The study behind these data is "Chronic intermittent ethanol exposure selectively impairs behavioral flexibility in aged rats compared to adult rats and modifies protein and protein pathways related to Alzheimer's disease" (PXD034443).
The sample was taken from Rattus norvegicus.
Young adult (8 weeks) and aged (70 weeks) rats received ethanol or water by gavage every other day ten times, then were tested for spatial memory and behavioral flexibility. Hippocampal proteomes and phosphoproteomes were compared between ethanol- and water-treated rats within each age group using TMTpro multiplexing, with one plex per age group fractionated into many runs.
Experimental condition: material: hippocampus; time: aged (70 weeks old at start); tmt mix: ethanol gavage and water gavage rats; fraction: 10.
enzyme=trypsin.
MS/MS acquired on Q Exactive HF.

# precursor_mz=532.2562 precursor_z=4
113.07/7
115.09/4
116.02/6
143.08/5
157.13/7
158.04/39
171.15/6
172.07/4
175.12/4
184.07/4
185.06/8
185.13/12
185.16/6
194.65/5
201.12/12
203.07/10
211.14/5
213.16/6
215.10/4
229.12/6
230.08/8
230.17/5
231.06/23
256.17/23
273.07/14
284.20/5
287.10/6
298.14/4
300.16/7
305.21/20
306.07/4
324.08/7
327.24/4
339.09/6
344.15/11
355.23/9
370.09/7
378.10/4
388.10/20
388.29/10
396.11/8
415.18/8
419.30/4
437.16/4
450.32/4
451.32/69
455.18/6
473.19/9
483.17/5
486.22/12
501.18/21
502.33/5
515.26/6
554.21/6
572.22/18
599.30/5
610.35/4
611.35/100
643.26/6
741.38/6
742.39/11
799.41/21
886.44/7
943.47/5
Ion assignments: y(1) 451.32, y(2) 611.35, y(3) 742.39, y(4) 799.41, y(5) 886.44, y(6) 943.47, b(1) 158.04, b(2) 273.07, b(3) 388.10, b(4) 501.18, b(5) 572.22, b(6) 643.26, b(3)-H2O 370.09, b(4)-H2O 483.17, b(5)-H2O 554.21, a(4) 473.19, int AA-CO 115.09, int AA 143.08, int IA-CO 157.13, int NG 172.07, int IA 185.13, int LV-CO 185.16, int DI-CO 201.12, int DD-CO 203.07, int LV 213.16, int VD 215.10, int DI 229.12, int DN 230.08, int DD 231.06, int IAA 256.17, int ALV 284.20, int DNG 287.10, int DIA 300.16, int DDI 344.15, int AALV 355.23, int DDIA 415.18, tag ion 305.21
Rank 1: [Acetyl]-DDDIAALVVDNGSGMC[Carbamidomethyl]K[TMTpro] (0.99)
Modifications: acetylation on the N-terminus, carbamidomethylation on C16 and a TMTpro tag on K17
Formula: C81[13C]7H145N21[15N]2O33S2
Calculated mass: 2124.9992 Da
Cleavages seen: 12 of 16
Source protein: Actin, cytoplasmic 1 (Actb, P60711)